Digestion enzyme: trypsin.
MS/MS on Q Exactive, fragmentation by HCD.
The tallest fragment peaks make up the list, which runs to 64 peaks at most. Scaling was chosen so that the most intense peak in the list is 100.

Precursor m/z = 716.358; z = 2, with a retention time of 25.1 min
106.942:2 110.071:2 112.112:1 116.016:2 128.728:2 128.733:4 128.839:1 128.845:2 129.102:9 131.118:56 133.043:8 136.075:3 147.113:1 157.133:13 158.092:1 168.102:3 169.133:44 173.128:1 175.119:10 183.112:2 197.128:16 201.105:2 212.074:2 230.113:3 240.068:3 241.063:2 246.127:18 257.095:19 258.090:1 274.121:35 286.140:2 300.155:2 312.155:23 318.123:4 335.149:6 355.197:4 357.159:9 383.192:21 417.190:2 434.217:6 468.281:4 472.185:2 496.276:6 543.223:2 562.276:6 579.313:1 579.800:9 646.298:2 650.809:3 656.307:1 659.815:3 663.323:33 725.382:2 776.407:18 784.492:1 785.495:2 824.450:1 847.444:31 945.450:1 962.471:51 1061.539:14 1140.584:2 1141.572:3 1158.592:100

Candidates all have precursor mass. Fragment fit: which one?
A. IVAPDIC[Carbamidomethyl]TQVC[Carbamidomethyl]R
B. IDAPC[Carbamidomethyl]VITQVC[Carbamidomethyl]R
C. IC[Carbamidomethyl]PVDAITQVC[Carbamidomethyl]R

The answer is IC[Carbamidomethyl]PVDAITQVC[Carbamidomethyl]R, option C.

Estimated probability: 0.99
What each peak is:
- 133.043: imm. C(cam)
- 158.092: y1-NH3
- 169.133: int(PV-CO)
- 175.119: y1
- 197.128: int(PV)
- 230.113: int(TQ)
- 246.127: a2
- 258.090: int(C[Carbamidomethyl]P)
- 274.121: b2
- 286.140: int(VDA)
- 300.155: int(DAI)
- 312.155: int(PVD)
- 318.123: y2-NH3
- 335.149: y2
- 357.159: int(C[Carbamidomethyl]PV)
- 383.192: int(PVDA)
- 417.190: y3-NH3
- 434.217: y3
- 472.185: int(C[Carbamidomethyl]PVD)
- 496.276: int(PVDAI)
- 562.276: y4
- 579.800: y10 2+
- 646.298: y5-NH3
- 650.809: y11-H2O 2+
- 656.307: b6
- 659.815: y11 2+
- 663.323: y5
- 776.407: y6
- 847.444: y7
- 945.450: y8-NH3
- 962.471: y8
- 1061.539: y9
- 1140.584: y10-H2O
- 1141.572: y10-NH3
- 1158.592: y10